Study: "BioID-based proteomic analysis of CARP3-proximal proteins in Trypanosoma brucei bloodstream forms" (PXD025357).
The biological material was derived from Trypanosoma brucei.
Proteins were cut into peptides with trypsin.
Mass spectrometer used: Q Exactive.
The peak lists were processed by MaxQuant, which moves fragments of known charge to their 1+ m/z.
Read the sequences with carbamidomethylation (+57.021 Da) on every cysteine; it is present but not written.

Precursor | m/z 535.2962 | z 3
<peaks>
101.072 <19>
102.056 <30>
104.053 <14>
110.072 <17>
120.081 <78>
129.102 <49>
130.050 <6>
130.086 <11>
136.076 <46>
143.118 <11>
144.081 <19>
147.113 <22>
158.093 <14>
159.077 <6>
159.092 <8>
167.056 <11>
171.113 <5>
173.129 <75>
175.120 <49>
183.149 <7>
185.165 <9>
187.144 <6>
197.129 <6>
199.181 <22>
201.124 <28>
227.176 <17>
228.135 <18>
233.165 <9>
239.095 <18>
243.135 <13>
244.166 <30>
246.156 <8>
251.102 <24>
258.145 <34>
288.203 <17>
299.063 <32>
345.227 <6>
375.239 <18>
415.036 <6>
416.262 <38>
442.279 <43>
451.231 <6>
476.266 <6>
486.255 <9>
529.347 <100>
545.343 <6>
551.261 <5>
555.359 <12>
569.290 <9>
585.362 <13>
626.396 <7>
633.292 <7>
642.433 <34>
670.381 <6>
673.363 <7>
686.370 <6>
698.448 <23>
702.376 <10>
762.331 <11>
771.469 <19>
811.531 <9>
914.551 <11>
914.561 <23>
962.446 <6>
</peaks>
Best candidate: TVKDLEM[+15.9949]ELIQLR
Assignment confidence: confident, 99%
Chemical formula: C69H122N18O23S
Calculated mass: 1602.8651 Da
Precursor error: +1.0 ppm
Source protein: Uncharacterized protein (Tb07.22O10.860, Q57XK9)
Precursor neutral mass: 1602.867 Da
Order not shown by the fragments: T1-V2, K3-E6
Assignments: y4 = 529.347, a2 = 173.129, y1 = 175.120, y3 = 416.262, y5 = 642.433, Imm-E = 102.056, b2 = 201.124, y6 = 771.469, Imm-Q = 101.072, y2 = 288.203, Imm-M = 104.053, y1-NH3 = 158.093, y11^2 = 702.376, internal-KDLE = 486.255, b8 = 962.446, b6 = 686.370, y11-CH4SO^2 = 670.381